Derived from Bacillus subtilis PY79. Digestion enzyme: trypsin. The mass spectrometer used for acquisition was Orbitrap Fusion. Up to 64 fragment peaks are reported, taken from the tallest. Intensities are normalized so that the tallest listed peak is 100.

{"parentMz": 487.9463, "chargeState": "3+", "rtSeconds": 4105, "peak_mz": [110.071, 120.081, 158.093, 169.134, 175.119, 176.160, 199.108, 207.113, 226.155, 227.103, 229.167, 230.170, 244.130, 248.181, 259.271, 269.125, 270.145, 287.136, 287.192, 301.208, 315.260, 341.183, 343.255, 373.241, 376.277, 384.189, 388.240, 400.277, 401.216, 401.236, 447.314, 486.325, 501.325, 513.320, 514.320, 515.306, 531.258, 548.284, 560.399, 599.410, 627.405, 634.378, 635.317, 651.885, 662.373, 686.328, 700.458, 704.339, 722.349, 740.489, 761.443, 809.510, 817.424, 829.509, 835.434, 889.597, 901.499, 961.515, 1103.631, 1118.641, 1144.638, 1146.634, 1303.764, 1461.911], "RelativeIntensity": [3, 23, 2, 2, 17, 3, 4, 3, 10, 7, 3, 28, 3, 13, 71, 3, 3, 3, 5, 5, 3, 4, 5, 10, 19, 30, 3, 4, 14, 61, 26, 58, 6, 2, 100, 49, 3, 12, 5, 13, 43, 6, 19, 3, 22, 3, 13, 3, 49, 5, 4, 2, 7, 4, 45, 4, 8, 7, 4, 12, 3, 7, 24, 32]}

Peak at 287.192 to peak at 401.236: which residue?
The interval measures 114.044 and matches asparagine (N), residue mass 114.043.

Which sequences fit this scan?
(tmt)-GNLILSSFPER (99%)

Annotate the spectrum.
m/z 120.081: F immonium
m/z 158.093: y1-NH3
m/z 175.119: y1
m/z 199.108: int PE-CO
m/z 227.103: int PE
m/z 230.170: whole tag
m/z 287.136: y2-NH3
m/z 287.192: b1
m/z 373.241: a2
m/z 384.189: y3-NH3
m/z 401.216: y3
m/z 401.236: b2
m/z 486.325: a3
m/z 514.320: b3
m/z 531.258: y4-NH3
m/z 548.284: y4
m/z 599.410: a4
m/z 627.405: b4
m/z 635.317: y5
m/z 704.339: y6-H2O
m/z 722.349: y6
m/z 740.489: b5
m/z 809.510: b6-H2O
m/z 817.424: y7-H2O
m/z 835.434: y7

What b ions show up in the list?
b1, b2, b3, b4 and b5.

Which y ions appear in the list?
y1, y3, y4, y5, y6 and y7.

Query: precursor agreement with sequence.
The calculated m/z is 487.9469, so the error is -1.3 ppm.

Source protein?
NADH dehydrogenase-like protein YutJ (yutJ, O32117), residues 175 to 185.